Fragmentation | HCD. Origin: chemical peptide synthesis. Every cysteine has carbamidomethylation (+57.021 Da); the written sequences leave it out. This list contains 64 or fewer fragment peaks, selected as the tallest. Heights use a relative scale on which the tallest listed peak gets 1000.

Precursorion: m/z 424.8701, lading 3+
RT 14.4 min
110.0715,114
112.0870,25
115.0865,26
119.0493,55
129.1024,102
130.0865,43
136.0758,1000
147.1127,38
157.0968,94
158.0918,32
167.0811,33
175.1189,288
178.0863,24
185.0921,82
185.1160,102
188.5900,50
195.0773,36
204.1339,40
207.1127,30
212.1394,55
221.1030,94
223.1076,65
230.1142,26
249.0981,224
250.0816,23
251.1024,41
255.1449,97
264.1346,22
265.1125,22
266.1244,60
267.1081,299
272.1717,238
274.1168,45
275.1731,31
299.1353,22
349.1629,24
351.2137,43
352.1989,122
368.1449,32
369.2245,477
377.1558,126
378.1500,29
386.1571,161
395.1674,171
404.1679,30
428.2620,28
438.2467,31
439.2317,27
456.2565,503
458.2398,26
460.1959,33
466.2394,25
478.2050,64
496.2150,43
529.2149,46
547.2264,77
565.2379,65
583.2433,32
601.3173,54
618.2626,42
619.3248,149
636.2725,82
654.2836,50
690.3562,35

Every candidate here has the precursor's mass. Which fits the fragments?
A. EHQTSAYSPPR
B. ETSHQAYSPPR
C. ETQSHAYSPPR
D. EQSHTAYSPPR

A fits best. Number of matched b and y ions: 12 for A, 9 for B, 9 for C and 9 for D.

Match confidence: 0.99
What each peak is:
H immonium: 110.0715
R-NH3 immonium: 112.0870
Y immonium: 136.0758
internal-SP-CO: 157.0968
y1-NH3: 158.0918
internal-SP-H2O: 167.0811
y1: 175.1189
internal-SP: 185.0921
y3++: 185.1160
internal-YS-CO: 223.1076
internal-QT: 230.1142
b2-H2O: 249.0981
internal-YS: 251.1024
y2-NH3: 255.1449
internal-HQ: 266.1244
b2: 267.1081
y2: 272.1717
y3-H2O: 351.2137
y3-NH3: 352.1989
y3: 369.2245
b3-H2O: 377.1558
b3: 395.1674
y4-H2O: 438.2467
y4-NH3: 439.2317
y4: 456.2565
b4-H2O: 478.2050
b4: 496.2150
b5-H2O: 565.2379
b5: 583.2433
y5: 619.3248
b6-H2O: 636.2725
b6: 654.2836
y6: 690.3562